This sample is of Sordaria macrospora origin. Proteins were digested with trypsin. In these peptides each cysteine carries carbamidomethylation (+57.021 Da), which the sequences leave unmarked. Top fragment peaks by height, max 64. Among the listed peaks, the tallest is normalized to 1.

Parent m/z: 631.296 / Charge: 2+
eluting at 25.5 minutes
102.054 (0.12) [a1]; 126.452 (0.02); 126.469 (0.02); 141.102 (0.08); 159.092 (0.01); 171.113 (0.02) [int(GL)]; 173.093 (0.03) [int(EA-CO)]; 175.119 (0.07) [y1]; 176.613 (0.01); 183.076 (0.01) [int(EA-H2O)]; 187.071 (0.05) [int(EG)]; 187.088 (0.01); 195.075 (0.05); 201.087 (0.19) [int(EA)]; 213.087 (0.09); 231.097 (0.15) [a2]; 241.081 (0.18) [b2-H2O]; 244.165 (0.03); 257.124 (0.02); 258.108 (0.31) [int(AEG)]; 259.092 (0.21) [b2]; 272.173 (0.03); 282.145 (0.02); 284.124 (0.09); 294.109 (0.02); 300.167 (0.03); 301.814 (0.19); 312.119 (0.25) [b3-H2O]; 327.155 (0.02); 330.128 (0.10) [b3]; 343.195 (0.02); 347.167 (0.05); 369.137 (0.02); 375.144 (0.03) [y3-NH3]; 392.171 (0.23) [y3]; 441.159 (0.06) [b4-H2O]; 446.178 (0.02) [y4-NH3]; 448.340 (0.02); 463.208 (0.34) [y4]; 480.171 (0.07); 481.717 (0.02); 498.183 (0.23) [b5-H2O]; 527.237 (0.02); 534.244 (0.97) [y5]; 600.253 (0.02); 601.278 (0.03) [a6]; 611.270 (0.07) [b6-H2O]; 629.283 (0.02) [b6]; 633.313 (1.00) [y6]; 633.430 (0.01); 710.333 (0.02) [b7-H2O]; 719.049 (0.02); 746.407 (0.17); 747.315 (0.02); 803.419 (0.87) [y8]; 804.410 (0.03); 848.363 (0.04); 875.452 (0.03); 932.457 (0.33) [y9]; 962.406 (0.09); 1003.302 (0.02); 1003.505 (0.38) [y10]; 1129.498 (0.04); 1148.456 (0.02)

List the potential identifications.
#1 EEAEGLVAAGCR [99%]

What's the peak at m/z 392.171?
You are looking at y3 at m/z 392.171, which corresponds to the last 3 residues (GCR), charge 1+.

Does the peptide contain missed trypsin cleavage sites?
No, none.

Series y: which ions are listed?
y1, y3, y4, y5, y6, y8, y9 and y10.

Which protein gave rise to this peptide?
Glutamate dehydrogenase (SMACR_07546, A0A8S9A0U9), residues 320 to 331.